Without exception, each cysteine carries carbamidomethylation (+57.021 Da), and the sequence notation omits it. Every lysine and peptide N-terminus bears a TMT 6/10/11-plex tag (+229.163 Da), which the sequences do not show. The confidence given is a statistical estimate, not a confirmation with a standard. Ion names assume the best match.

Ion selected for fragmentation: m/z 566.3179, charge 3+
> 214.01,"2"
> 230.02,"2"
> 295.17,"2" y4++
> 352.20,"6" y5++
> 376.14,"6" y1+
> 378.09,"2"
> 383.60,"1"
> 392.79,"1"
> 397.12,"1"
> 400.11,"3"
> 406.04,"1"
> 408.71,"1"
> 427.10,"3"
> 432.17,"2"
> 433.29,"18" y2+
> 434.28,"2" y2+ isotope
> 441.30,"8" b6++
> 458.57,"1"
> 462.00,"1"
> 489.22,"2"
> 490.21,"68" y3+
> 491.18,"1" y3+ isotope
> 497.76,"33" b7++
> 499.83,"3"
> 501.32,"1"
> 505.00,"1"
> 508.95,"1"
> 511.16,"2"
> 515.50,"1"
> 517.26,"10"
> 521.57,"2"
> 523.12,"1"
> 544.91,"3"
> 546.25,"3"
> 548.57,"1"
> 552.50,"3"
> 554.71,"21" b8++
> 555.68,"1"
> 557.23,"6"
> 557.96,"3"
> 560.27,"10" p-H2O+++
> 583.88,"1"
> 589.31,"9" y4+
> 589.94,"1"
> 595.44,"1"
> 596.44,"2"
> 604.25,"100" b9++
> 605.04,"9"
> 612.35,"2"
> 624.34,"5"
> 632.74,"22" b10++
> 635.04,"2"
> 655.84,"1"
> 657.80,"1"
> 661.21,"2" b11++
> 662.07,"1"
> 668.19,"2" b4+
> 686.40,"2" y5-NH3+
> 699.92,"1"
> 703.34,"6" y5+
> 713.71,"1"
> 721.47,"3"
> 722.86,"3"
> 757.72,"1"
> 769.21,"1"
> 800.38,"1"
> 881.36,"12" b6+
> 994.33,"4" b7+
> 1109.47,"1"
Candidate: AS[Phospho]SLNVLNVGGK
How sure: possible, 50%
Runners-up: ASS[Phospho]LNVLNVGGK [possible, 45%]
The site of the modification is ambiguous.
Precursor neutral mass: 1695.932 Da

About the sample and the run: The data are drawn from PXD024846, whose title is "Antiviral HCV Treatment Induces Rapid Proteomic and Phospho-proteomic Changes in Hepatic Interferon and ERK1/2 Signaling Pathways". The sample comes from Homo sapiens. Conditions of this sample: material: liver biopsy; clinical group: chronic hepatitis C virus infection; treatment: before and after direct-acting antiviral therapy mixed in TMT plex. The mass spectrometer was Orbitrap Fusion. Expect fragment mass errors of up to 0.5 m/z.